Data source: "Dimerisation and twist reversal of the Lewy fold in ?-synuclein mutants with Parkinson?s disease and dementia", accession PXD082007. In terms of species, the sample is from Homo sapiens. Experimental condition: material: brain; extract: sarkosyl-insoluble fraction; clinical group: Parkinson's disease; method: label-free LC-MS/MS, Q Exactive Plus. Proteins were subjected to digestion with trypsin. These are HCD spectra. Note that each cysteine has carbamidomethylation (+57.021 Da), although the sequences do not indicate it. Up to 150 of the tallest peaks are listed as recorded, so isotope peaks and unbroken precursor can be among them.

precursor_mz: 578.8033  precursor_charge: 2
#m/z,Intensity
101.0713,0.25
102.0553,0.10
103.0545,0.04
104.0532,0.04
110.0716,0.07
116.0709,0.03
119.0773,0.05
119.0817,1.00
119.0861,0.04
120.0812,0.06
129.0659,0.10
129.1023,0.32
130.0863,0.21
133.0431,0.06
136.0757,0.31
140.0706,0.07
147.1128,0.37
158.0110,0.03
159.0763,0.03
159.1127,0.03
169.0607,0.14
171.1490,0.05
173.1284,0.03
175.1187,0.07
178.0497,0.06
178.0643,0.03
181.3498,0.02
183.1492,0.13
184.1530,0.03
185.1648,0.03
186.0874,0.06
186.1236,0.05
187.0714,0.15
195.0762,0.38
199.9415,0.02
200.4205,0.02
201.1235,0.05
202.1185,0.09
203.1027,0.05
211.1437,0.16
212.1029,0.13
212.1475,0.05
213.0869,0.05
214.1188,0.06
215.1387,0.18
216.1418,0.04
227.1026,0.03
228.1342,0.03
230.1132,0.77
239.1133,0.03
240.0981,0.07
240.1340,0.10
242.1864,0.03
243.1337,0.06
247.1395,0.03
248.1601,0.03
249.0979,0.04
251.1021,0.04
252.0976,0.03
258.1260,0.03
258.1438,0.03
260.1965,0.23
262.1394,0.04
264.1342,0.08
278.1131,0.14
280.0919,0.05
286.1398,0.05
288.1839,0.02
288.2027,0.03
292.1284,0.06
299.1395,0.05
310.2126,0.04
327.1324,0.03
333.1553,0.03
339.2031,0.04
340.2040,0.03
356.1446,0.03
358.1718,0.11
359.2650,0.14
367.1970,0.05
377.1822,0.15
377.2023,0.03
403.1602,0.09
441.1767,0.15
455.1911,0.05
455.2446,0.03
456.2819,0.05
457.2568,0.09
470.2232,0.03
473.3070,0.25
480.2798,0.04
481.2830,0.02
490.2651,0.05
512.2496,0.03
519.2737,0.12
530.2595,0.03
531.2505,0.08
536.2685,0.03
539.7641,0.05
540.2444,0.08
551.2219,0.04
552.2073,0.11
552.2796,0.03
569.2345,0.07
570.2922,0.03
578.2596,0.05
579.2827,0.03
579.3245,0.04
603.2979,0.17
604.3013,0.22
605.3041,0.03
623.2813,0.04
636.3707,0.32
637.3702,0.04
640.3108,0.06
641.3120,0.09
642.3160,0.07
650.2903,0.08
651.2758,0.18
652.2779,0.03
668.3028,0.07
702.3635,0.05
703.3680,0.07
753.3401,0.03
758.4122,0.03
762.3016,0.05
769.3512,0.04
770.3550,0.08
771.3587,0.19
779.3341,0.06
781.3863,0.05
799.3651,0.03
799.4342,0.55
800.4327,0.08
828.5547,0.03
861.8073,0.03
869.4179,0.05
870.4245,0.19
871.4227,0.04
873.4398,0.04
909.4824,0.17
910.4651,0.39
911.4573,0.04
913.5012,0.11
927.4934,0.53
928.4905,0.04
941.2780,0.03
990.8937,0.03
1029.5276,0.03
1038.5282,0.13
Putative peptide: TQQYYNVLK (99%)
Modified residues: none
Elemental formula: C53H81N13O16
Precursor mass error: -0.3 ppm
From protein: Medium-chain acyl-CoA ligase ACSF2, mitochondrial (ACSF2, Q96CM8)
Position in protein: 183-191
Taxon: Homo sapiens
Order not shown by the fragments: T1-Q2
Peaks accounted for:
* 101.0713 = immonium Q
* 129.1023 = y1-H2O
* 130.0863 = y1-NH3
* 136.0757 = immonium Y
* 147.1128 = y1
* 202.1185 = a2
* 212.1029 = b2-H2O
* 213.0869 = b2-NH3
* 230.1132 = b2
* 242.1864 = y2-H2O
* 260.1965 = y2
* 358.1718 = b3
* 359.2650 = y3
* 377.1822 = int YNV
* 441.1767 = int YYN
* 455.1911 = int QYY
* 456.2819 = y4-NH3
* 473.3070 = y4
* 490.2651 = int YNVL
* 540.2444 = int YYNV
* 569.2345 = int QYYN
* 570.2922 = prec-NH3^2
* 636.3707 = y5
* 637.3702 = y5 iso1
* 799.4342 = y6
* 800.4327 = y6 iso1
* 910.4651 = y7-NH3
* 927.4934 = y7
* 928.4905 = y7 iso1
* 1038.5282 = y8-NH3